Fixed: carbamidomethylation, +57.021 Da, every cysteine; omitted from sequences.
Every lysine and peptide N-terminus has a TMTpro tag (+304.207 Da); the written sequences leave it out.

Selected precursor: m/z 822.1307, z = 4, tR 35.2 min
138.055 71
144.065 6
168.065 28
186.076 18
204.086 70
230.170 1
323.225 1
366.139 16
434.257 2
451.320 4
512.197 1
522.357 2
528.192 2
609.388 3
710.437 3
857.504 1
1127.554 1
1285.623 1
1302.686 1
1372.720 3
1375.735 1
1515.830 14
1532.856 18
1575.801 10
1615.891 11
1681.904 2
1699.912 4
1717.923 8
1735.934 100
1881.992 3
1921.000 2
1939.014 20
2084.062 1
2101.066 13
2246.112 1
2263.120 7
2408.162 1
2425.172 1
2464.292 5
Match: EQNFTSAK with an N-glycan of about 1753 Da, composition not settled
Match probability: 0.90
Precursor neutral mass: 3284.494 Da
Ion assignments:
- 451.320: y1+
- 522.357: y2+
- 609.388: y3+
- 710.437: y4+
- 857.504: y5+
- 434.257: b1+
- 138.055: oxonium HexNAc fragment
- 144.065: oxonium HexNAc fragment
- 168.065: oxonium HexNAc-2H2O
- 186.076: oxonium HexNAc-H2O
- 204.086: oxonium HexNAc
- 366.139: oxonium HexHexNAc
- 512.197: oxonium HexHexNAcFuc
- 528.192: oxonium Hex2HexNAc
- 1532.856: Y0+
- 1735.934: Y1+
- 1881.992: Y1+Fuc+
- 1939.014: Y2+
- 2101.066: Y3+
- 2263.120: Y4+
- 2425.172: Y5+

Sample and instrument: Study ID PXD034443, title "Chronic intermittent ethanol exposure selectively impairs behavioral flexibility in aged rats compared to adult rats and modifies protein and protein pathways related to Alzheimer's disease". The sample derives from Rattus norvegicus. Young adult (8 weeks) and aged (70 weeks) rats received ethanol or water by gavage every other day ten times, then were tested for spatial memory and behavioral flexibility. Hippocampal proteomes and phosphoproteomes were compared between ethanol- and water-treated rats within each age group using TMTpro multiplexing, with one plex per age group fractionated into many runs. Experimental condition: material: hippocampus; time: aged (70 weeks old at start); tmt mix: ethanol gavage and water gavage rats; fraction: 21. Digest: trypsin. Source instrument: Q Exactive HF.